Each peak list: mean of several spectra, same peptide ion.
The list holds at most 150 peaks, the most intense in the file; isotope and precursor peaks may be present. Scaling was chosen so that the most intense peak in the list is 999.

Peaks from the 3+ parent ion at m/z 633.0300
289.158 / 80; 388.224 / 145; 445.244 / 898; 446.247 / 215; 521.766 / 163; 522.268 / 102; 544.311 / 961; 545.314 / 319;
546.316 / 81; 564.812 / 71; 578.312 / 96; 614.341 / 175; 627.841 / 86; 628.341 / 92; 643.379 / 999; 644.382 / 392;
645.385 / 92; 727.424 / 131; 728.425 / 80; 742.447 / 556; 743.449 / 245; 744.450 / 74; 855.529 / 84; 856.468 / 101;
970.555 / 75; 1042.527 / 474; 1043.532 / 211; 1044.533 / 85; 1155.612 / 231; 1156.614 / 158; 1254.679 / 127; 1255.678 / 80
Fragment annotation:
289.16 y(3)
388.22 y(4)
445.24 y(5)
446.25 y(5) 13C
521.77 b(10)++
522.27 b(10)++ 13C
544.31 y(6)
545.31 y(6) 13C
546.32 y(6) 13C2
578.31 b(11)++
614.34 b(6)
627.84 b(12)++
628.34 b(12)++ 13C
643.38 y(7)
644.38 y(7) 13C
645.39 y(7) 13C2
727.42 b(7)
728.43 b(7) 13C
742.45 y(8)
743.45 y(8) 13C
744.45 y(8) 13C2
855.53 y(9)
856.47 b(8)
970.56 y(10)
1042.53 b(10)
1043.53 b(10) 13C
1044.53 b(10) 13C2
1155.61 b(11)
1156.61 b(11) 13C
1254.68 b(12)
1255.68 b(12) 13C
Leading candidate: LKDGTVLEADIVVVGVGGR (0.99)
Modified residues: none
Elemental formula: C83H145N23O27
Theoretical neutral mass: 1896.0680 Da
Order not fixed by the main ion series: L1-V6, G17-R19

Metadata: The analysed material came from Zea mays. Fragmentation type: CID.